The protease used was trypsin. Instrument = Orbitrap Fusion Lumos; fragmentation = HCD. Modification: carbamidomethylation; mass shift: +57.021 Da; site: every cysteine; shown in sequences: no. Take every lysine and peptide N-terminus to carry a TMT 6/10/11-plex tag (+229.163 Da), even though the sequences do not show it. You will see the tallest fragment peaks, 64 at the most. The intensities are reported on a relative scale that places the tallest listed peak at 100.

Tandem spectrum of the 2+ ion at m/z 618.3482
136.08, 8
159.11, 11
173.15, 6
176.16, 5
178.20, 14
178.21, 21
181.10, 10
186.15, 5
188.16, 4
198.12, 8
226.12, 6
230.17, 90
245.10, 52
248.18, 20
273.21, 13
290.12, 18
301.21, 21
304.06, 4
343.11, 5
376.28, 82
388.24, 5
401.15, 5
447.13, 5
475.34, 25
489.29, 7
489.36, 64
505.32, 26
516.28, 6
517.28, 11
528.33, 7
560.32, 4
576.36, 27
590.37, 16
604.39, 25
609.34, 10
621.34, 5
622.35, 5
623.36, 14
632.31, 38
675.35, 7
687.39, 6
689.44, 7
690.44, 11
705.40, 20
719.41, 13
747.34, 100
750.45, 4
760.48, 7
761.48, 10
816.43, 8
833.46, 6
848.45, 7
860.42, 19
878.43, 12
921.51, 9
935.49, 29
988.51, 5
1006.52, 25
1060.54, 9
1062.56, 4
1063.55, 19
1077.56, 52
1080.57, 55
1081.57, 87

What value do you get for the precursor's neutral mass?
By the relation M = (m/z − 1.00728) × 2, M is 1234.682 Da.

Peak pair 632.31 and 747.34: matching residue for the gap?
The difference is 115.03, which corresponds to aspartate (D), residue mass 115.03.

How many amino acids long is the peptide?
7 residues.

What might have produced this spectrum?
ASEDDIK
P(correct): 0.99
Other contenders: n/a

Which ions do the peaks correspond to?
- 230.17: tag ion
- 273.21: a1
- 301.21: b1
- 376.28: y1
- 388.24: b2
- 447.13: int SEDD
- 489.29: a3
- 489.36: y2
- 517.28: b3
- 604.39: y3
- 609.34: parent-H2O^2
- 632.31: b4
- 719.41: y4
- 747.34: b5
- 848.45: y5
- 860.42: b6
- 935.49: y6

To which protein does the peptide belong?
Cyclic AMP-dependent transcription factor ATF-2 (Atf2, P16951), residues 81 to 87; it is shared, with other genes numbering 1.

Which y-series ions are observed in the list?
y1, y2, y3, y4, y5 and y6.